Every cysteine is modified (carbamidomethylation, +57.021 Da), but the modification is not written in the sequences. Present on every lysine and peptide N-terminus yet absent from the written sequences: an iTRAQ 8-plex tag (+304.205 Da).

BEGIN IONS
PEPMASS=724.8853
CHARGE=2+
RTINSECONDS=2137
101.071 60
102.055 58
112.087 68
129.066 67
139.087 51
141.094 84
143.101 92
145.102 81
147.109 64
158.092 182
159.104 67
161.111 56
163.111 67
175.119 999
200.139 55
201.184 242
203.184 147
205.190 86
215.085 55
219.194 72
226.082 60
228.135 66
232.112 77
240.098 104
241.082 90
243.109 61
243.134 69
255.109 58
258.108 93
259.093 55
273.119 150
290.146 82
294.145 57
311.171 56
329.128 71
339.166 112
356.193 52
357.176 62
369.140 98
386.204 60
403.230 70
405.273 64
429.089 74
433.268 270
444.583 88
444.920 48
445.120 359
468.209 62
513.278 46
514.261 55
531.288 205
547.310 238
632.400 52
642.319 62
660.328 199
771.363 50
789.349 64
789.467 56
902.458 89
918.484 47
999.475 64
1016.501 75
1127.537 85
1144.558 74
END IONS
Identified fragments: 175.12: y1 +R | 290.15: y2 +D | 403.23: y3 +L | 531.29: y4 +Q | 660.33: y5 +E | 902.46: y7 +LE | 1016.50: y8 +N | 433.27: b1 +Q | 547.31: b2 +N | 918.48: b5 +LEE | 158.09: y1-NH3 | 273.12: y2-NH3 | 386.20: y3-NH3 | 513.28: y4-H2O | 514.26: y4-NH3 | 642.32: y5-H2O | 771.36: y6-H2O | 999.48: y8-NH3 | 405.27: a1 | 632.40: a3 | 200.14: NL-CO internal | 228.14: NL internal | 240.10: EQ-H2O internal | 241.08: EE-H2O internal | 243.13: LE internal | 258.11: EQ internal | 259.09: EE internal | 339.17: NLE-H2O internal | 357.18: NLE internal | 101.07: immonium Q | 102.06: immonium E | 112.09: immonium R-NH3
ID: QNLEEQLDR
Probability correct: 0.99
Modified residues: only the fixed ones; Chemical formula: C53[13C]7H101N18[15N]O22; Mass error: -0.9 ppm; Backbone bonds with an ion: 7 of 8; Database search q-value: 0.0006; Precursor neutral mass: 1447.756 Da

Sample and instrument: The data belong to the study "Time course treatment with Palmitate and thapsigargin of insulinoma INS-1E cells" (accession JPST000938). Sample from Rattus rattus. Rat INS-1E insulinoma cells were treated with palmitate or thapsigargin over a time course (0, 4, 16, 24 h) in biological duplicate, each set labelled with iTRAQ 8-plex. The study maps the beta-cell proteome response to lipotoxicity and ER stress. The digestion used trypsin. Mass spectrometer: LTQ Orbitrap Velos. Fragmentation method: HCD.